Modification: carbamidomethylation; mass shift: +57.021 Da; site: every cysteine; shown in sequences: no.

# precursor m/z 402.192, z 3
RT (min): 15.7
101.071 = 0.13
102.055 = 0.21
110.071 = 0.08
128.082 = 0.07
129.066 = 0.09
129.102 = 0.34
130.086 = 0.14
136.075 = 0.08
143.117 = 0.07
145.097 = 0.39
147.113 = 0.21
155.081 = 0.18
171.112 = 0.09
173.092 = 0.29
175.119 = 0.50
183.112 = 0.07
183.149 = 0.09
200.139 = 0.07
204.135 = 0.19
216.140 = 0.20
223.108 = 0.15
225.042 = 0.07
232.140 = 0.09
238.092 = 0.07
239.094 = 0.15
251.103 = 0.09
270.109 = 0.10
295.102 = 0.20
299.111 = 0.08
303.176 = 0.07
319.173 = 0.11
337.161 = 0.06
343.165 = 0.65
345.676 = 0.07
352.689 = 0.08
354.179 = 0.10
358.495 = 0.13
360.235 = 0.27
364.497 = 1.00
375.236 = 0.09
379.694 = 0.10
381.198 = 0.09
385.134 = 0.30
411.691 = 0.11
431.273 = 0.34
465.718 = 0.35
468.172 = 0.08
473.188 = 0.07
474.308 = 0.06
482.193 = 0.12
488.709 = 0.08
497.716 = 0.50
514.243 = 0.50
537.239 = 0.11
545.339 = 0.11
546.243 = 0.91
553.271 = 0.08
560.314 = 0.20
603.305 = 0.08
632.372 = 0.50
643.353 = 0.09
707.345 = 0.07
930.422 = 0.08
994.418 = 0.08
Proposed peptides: {"LPGDDM(ox)EAGRK": "firm, 99%"}
Calculated monoisotopic mass: 1203.5554 Da
Intensity explained: 54%
Cleavages seen: 8 of 10
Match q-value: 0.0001
From protein: Amidohydrolase-related domain-containing protein (MARPO_0025s0022, A0A2R6XB83)
Residues: 116-126
Species: Marchantia polymorpha
Residues whose order the peaks leave open: G3-D4, G9-R10
Peak labels:
101.071 = 0.13 = ?
102.055 = 0.21 = Imm-E
110.071 = 0.08 = ?
128.082 = 0.07 = ?
129.066 = 0.09 = ?
129.102 = 0.34 = y1-H2O
130.086 = 0.14 = y1-NH3
136.075 = 0.08 = ?
143.117 = 0.07 = ?
145.097 = 0.39 = ?
147.113 = 0.21 = y1
155.081 = 0.18 = ?
171.112 = 0.09 = ?
173.092 = 0.29 = ?
175.119 = 0.50 = ?
183.112 = 0.07 = ?
183.149 = 0.09 = a2
200.139 = 0.07 = ?
204.135 = 0.19 = ?
216.140 = 0.20 = y4++
223.108 = 0.15 = ?
225.042 = 0.07 = ?
232.140 = 0.09 = ?
238.092 = 0.07 = ?
239.094 = 0.15 = ?
251.103 = 0.09 = ?
270.109 = 0.10 = PGD internal
295.102 = 0.20 = ?
299.111 = 0.08 = ?
303.176 = 0.07 = ?
319.173 = 0.11 = ?
337.161 = 0.06 = ?
343.165 = 0.65 = ?
345.676 = 0.07 = ?
352.689 = 0.08 = ?
354.179 = 0.10 = y6++
358.495 = 0.13 = ?
360.235 = 0.27 = y3
364.497 = 1.00 = y10+++
375.236 = 0.09 = ?
379.694 = 0.10 = y7-CH4SO++
381.198 = 0.09 = ?
385.134 = 0.30 = PGDD internal
411.691 = 0.11 = y7++
431.273 = 0.34 = y4
465.718 = 0.35 = y9-CH4SO++
468.172 = 0.08 = ?
473.188 = 0.07 = ?
474.308 = 0.06 = ?
482.193 = 0.12 = ?
488.709 = 0.08 = y9-H2O++
497.716 = 0.50 = y9++
514.243 = 0.50 = y10-CH4SO++
537.239 = 0.11 = y10-H2O++
545.339 = 0.11 = ?
546.243 = 0.91 = y10++
553.271 = 0.08 = ?
560.314 = 0.20 = y5
603.305 = 0.08 = ?
632.372 = 0.50 = ?
643.353 = 0.09 = y6-CH4SO
707.345 = 0.07 = y6
930.422 = 0.08 = y9-CH4SO
994.418 = 0.08 = y9

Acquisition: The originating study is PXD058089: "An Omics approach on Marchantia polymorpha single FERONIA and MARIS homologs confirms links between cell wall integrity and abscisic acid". The sample was obtained from Marchantia polymorpha. Sample details: run type: fraction series; material: thallus with rhizoids; pooled conditions: Tak-1, Tak-2, Mpfer-1, Mpmri-1; extract: strong cation exchange fractionation; fraction: SCX fraction 6. The proteins underwent trypsin digestion. Recorded with HCD fragmentation (instrument: Q Exactive Plus).